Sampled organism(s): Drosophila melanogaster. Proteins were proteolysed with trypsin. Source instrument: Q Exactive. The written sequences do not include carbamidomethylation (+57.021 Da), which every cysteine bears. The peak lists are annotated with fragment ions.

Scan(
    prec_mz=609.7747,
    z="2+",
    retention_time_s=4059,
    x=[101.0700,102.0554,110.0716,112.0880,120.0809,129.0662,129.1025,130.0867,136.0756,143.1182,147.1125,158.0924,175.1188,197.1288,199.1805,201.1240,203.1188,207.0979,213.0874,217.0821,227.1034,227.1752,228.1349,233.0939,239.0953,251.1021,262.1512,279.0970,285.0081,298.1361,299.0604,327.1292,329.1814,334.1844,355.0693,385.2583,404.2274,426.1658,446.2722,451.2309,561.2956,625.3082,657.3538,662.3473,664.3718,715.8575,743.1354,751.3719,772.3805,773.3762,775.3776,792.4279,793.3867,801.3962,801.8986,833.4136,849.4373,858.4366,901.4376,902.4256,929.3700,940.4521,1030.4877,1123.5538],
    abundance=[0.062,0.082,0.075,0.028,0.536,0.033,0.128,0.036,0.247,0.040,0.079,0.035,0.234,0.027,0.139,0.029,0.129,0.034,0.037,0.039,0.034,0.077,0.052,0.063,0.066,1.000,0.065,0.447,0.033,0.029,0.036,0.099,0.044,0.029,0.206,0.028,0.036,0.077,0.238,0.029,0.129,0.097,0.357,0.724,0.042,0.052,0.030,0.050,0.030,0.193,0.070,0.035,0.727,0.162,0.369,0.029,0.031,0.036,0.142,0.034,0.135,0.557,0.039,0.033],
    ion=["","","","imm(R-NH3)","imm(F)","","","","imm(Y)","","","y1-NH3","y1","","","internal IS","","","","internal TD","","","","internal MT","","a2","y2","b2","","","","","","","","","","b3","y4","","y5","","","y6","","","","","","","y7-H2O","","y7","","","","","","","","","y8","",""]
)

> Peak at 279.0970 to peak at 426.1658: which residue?
The observed gap, 147.0688, agrees with the residue mass of phenylalanine (F), 147.0684.

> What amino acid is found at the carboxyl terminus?
Arginine, symbol R.

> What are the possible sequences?
DYFMTDAISR
Confidence: almost certain

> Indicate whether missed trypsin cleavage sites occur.
Count: 0.

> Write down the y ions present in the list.
y1, y2, y4, y5, y6, y7 and y8.